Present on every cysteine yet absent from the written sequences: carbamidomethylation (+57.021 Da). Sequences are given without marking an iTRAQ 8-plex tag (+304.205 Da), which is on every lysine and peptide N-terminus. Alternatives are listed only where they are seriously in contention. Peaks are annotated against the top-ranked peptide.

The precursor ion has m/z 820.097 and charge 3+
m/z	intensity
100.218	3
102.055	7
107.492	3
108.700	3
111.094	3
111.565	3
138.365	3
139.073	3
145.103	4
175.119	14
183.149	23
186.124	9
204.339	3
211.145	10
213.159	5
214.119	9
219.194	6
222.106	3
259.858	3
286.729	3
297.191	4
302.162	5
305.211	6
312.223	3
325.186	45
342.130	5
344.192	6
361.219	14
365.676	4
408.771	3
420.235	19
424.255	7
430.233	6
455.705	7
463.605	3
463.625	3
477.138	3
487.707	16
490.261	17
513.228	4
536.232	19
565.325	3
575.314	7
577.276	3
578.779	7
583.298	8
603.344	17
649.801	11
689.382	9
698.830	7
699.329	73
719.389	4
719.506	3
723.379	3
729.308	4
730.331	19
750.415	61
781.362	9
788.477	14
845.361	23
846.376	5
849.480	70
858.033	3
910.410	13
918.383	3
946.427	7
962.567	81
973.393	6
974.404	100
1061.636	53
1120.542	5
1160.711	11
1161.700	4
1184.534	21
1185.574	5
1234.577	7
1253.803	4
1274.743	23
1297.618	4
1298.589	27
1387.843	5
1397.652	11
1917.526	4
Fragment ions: y1+ +R 175.119, y3+ +SV 361.219, y4+ +E 490.261, y5+ +L 603.344, y6+ +F 750.415, y7+ +V 849.480, y8+ +L 962.567, y9+ +V 1061.636, y10+ +V 1160.711, y11+ +N 1274.743, y12+ +I 1387.843, b1+ +D 420.235, b2+ +Y 583.298, b3+ +M[+15.9949] 730.331, b4+ +D 845.361, b5+ +E 974.404, b7+ +PI 1184.534, b8+ +N 1298.589, b9+ +V 1397.652, y3-NH3+ 344.192, b4-CH4SO+ 781.362, b5-CH4SO+ 910.410, b7-CH4SO+ 1120.542, int. PI-CO 183.149, int. NV-CO 186.124, int. PI 211.145, int. VL 213.159, int. NV 214.119, int. PIN 325.186, int. DEP 342.130, int. PINV 424.255, immonium E 102.055, tag ion 305.211
Assignment: DYM[+15.9949]DEPINVVLVFLESVR
Confidence: 99%
Elemental formula: C104[13C]7H176N25[15N]O34S | Intensity explained: 70% | Bonds covered: 16 of 17 | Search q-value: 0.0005 | Neutral mass: 2457.269 Da | Stretches of unproven order: S16-V17

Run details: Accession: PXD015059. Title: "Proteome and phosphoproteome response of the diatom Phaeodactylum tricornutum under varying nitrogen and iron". Biological source: Phaeodactylum tricornutum. Recorded for this sample: material: cells. The protease here was trypsin. Measured on LTQ Orbitrap Velos.